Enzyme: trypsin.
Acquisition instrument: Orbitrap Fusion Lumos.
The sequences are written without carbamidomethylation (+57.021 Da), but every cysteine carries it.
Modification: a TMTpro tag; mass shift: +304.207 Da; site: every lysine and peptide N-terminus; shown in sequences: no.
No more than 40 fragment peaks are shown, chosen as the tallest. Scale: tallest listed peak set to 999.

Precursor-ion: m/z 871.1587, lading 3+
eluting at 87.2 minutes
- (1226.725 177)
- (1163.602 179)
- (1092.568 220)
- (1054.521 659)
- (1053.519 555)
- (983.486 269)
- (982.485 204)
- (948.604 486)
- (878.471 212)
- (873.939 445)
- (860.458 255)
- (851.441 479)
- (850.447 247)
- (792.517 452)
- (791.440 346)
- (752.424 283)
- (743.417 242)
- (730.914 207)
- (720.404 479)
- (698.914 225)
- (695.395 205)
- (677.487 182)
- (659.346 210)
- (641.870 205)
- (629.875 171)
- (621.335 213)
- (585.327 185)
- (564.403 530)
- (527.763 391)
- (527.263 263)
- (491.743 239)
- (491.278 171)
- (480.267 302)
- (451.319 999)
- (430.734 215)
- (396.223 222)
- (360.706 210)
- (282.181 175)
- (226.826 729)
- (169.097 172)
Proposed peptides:
* QGMVASVDATATQVGVDILK, 99%
Elemental formula: C101[13C]14H197N25[15N]4O36S; Precursor mass error: -0.2 ppm; Backbone bonds with an ion: 11 of 19; Order not shown by the fragments: Q1-M3, V7-D8, T10-V14, G15-V16
Identified fragments:
- (1226.725 177) <?>
- (1163.602 179) <b9>
- (1092.568 220) <b8>
- (1054.521 659) <?>
- (1053.519 555) <?>
- (983.486 269) <?>
- (982.485 204) <?>
- (948.604 486) <y6>
- (878.471 212) <b6>
- (873.939 445) <?>
- (860.458 255) <b6-H2O>
- (851.441 479) <?>
- (850.447 247) <?>
- (792.517 452) <y4>
- (791.440 346) <b5>
- (752.424 283) <?>
- (743.417 242) <?>
- (730.914 207) <?>
- (720.404 479) <b4>
- (698.914 225) <?>
- (695.395 205) <?>
- (677.487 182) <y3>
- (659.346 210) <?>
- (641.870 205) <?>
- (629.875 171) <?>
- (621.335 213) <b3>
- (585.327 185) <?>
- (564.403 530) <y2>
- (527.763 391) <?>
- (527.263 263) <?>
- (491.743 239) <?>
- (491.278 171) <?>
- (480.267 302) <?>
- (451.319 999) <y1>
- (430.734 215) <?>
- (396.223 222) <?>
- (360.706 210) <?>
- (282.181 175) <?>
- (226.826 729) <?>
- (169.097 172) <?>